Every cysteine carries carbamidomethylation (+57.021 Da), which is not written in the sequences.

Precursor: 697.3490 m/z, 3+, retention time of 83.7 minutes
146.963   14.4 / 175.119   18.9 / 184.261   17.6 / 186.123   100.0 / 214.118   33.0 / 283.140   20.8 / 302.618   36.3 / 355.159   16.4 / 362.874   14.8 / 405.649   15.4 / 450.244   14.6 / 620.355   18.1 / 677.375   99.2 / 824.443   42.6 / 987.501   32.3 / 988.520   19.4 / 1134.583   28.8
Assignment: NVPGEATSSLFYFGGLGAFR
ID confidence: 0.90
Elemental formula: C97H140N24O28
Calculated mass: 2089.0269 Da
Precursor mass error: -0.8 ppm
Share of listed intensity explained: 74%
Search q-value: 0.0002
Protein match: FAD/NAD(P)-binding domain-containing protein (ASPBRDRAFT_136090, A0A1L9U6X5)
Protein positions: 501-520
Identified fragments:
m/z 175.119: y1
m/z 186.123: a2
m/z 214.118: b2
m/z 355.159: PGEA internal
m/z 450.244: y4
m/z 620.355: y6
m/z 677.375: y7
m/z 824.443: y8
m/z 987.501: y9
m/z 1134.583: y10

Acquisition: The sample is from Aspergillus brasiliensis CBS 101740. Shotgun proteomics compared Aspergillus brasiliensis conidia exposed to a high-fluence pulsed-light treatment (xenon lamp) with untreated conidia, to assess molecular alterations such as oxidative damage. Four biological replicates per condition, label-free. Recorded for this sample: strain: CBS 101740; material: conidia; treatment: untreated control; dose: 0 J/cm2. Digested with trypsin. MS instrument: Q Exactive HF.